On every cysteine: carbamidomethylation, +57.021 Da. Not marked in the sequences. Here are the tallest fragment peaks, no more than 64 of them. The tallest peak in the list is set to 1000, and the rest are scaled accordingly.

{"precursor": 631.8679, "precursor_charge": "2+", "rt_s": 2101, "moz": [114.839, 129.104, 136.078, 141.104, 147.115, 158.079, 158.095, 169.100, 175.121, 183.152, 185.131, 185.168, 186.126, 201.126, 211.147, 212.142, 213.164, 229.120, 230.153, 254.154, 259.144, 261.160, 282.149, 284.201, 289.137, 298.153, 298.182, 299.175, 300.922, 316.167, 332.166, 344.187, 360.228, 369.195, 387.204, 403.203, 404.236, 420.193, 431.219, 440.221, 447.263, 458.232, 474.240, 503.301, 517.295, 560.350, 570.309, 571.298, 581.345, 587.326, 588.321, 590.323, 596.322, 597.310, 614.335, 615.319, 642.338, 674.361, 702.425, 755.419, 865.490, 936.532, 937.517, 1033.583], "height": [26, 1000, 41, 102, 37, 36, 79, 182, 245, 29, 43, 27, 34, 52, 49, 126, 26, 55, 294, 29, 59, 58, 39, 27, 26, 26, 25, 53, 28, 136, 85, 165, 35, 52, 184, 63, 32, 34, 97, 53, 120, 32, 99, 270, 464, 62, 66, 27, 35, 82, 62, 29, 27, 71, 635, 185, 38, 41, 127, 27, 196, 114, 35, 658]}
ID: TKPAYAAISVGGK
Match probability: 99%
Modified residues: none | Molecular formula: C57H95N15O17 | Calculated mass: 1261.7030 Da | Precursor mass error: +14.4 ppm | Matched intensity: 68% | Protein match: MBL fold metallo-hydrolase (CNY62_11615, A0A1D2LHJ4) | Location: 223-235 | Protein's organism: Brochothrix thermosphacta | Order not fixed by the main ion series: none
Ions assigned: y1-H2O (129.104), imm Y (136.078), internal-PA-CO (141.104), y1 (147.115), internal-PA (169.100), internal-AI (185.131), y2-H2O (186.126), internal-IS (201.126), b2-H2O (212.142), b2 (230.153), y3 (261.160), internal-PAY (332.166), y4 (360.228), internal-PAYA (403.203), y5 (447.263), internal-PAYAA (474.240), y11^2+ (517.295), y6 (560.350), y12^2+ (581.345), internal-PAYAAI (587.326), b6-H2O (614.335), b6-NH3 (615.319), y8 (702.425), y9 (865.490), y10 (936.532), y11 (1033.583)

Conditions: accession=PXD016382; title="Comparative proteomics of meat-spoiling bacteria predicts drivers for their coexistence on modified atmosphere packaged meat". Sample conditions: material: bacterial cells; medium: meat simulation medium; time: exponential growth phase. Proteolysis was carried out with trypsin. Measured on Q Exactive HF-X (HCD).